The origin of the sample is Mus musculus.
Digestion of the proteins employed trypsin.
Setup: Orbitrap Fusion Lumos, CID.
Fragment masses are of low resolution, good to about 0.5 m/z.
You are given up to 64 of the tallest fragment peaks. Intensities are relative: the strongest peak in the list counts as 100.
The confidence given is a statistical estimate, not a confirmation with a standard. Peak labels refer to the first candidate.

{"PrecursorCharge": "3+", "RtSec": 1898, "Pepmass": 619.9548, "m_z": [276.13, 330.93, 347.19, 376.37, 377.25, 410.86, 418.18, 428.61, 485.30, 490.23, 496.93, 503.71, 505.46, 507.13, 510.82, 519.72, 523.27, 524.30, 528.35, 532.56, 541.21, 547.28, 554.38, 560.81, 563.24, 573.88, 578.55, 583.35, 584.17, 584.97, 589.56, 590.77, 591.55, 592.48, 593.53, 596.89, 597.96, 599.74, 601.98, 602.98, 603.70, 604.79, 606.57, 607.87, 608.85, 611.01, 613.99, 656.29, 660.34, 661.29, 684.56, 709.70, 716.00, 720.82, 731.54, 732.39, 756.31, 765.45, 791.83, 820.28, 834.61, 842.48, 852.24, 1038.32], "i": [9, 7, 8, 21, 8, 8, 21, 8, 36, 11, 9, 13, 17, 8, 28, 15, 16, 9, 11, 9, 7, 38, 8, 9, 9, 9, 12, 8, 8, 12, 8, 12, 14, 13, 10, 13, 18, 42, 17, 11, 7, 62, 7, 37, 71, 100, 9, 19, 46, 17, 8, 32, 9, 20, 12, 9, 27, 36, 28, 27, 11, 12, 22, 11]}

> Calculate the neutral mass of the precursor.
With 1.00728 as the proton mass, (m/z − 1.00728) × 3 = 1856.843 Da.

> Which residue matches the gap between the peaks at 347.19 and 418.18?
With a residue mass of 71.04, alanine (A) matches the gap of 70.99.

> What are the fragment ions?
276.13 y2, 347.19 y3, 418.18 y4, 547.28 y5, 660.34 y6, 330.93 y6++, 820.28 y7, 410.86 y7++, 503.71 y8++, 604.79 y10++, 684.56 y11++, 490.23 b2, 765.45 b4, 852.24 b5, 1038.32 b6, 519.72 b6++, 599.74 b7++, 656.29 b8++, 720.82 b9++, 756.31 b10++, 791.83 b11++, 842.48 b12++, 510.82 b6-H2O++, 590.77 b7-H2O++, 613.99 parent-H2O+++, 661.29 y6 iso1

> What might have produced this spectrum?
(+229.16)-M(+15.99)LC(+57.02)DSWC(+57.02)IEAATR - 0.99